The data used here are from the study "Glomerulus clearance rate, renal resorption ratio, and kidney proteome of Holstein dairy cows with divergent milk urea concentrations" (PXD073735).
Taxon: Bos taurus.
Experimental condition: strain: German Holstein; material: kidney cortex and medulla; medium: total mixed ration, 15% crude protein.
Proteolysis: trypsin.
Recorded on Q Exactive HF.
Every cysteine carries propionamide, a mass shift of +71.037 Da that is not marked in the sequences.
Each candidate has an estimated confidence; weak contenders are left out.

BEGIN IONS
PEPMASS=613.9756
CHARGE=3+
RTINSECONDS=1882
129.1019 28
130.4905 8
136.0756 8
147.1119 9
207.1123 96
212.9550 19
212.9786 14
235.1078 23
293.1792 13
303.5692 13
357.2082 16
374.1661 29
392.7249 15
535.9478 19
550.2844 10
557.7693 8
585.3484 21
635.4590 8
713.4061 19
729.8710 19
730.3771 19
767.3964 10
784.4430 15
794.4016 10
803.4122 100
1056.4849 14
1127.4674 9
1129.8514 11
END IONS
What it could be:
- SFFERYPEAGAGQKPR | fairly high
Theoretical neutral mass: 1838.9064 Da | Error: -0.8 ppm | Intensity explained: 70% | Backbone bonds with an ion: 5 of 15 | Species: Bos taurus | Precursor neutral mass: 1838.905 Da | Order taken from the database: S1-F2, E4-E8, G10-A11, G12-R16
What each peak is: 136.08: imm. Y, 207.11: a(2), 235.11: b(2), 293.18: y(5)++, 357.21: y(7)++, 392.72: y(8)++, 535.95: y(14)+++, 585.35: y(5), 713.41: y(7), 729.87: y(13)++, 730.38: y(13)++ isotope, 784.44: y(8), 794.40: y(14)-H2O++, 803.41: y(14)++, 1056.48: b(8)